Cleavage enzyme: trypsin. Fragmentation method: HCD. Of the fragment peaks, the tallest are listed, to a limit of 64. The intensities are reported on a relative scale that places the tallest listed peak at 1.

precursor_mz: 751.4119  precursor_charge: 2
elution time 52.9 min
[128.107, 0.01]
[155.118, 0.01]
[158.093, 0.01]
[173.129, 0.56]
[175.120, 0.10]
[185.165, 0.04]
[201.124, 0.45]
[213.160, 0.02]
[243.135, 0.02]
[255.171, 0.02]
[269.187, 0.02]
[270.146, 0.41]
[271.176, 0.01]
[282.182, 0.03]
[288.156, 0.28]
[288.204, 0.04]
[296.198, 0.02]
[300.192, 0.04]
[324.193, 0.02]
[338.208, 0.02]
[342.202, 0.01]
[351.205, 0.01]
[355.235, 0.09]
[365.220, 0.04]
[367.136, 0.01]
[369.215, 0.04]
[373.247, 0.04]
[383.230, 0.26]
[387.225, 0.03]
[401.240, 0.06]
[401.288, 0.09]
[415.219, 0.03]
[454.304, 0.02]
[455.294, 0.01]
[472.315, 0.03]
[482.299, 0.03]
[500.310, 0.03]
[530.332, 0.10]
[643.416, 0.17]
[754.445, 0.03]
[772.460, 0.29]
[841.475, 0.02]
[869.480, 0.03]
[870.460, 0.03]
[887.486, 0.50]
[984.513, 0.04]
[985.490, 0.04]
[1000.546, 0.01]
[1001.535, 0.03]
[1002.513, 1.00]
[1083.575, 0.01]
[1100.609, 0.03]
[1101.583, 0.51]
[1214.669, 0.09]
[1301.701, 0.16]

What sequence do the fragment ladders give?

The precursor, m/z 751.4119 with charge state 2+, has neutral mass 1500.809 Da.

Series: y; read from: C-terminus; start: water plus a proton (19.018):
y1 175.120: +156.102 = R
y2 288.204: +113.084 = L/I
y3 401.288: +113.084 = L/I
y4 530.332: +129.044 = E
y5 643.416: +113.084 = L/I
y6 772.460: +129.044 = E
y7 887.486: +115.026 = a gap consistent with D
y8 1002.513: +115.027 = D
y9 1101.583: +99.070 = V
y10 1214.669: +113.086 = L/I
y11 1301.701: +87.032 = S
Last y ion to whole peptide (MH+): 200.12 = a gap consistent with L/I + S, or T + V

b ladder as read from the N-terminus, with a proton (1.007) as the base:
b2 201.124: +200.117 = a gap consistent with L/I + S, or T + V
b3 288.156: +87.032 = S
b4 401.240: +113.084 = L/I
b5 500.310: +99.070 = V

These singly charged ions give only part of the sequence: [200.117]SLVD[115.026]ELELLR. L stands for leucine or isoleucine, which have the same mass.

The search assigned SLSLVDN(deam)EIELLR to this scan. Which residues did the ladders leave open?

Gap 200.117 -> SL (200.116)
Gap 115.026 -> N(deam) (115.027)
Total: 1500.804 Da calculated, 1500.809 Da from the precursor.

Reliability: 99%
Ion assignments: 158.093: y1-NH3, 173.129: a2, 175.120: y1, 185.165: int. LV-CO, 201.124: b2, 213.160: int. LV, 243.135: int. EI, 270.146: b3-H2O, 271.176: y2-NH3, 282.182: int. SLV-H2O, 288.156: b3, 288.204: y2, 300.192: int. SLV, 373.247: a4, 383.230: b4-H2O, 401.240: b4, 401.288: y3, 415.219: int. SLVD, 472.315: a5, 482.299: b5-H2O, 500.310: b5, 530.332: y4, 643.416: y5, 754.445: y6-H2O, 772.460: y6, 869.480: y7-H2O, 870.460: y7-NH3, 887.486: y7, 984.513: y8-H2O, 985.490: y8-NH3, 1002.513: y8, 1083.575: y9-H2O, 1101.583: y9, 1214.669: y10, 1301.701: y11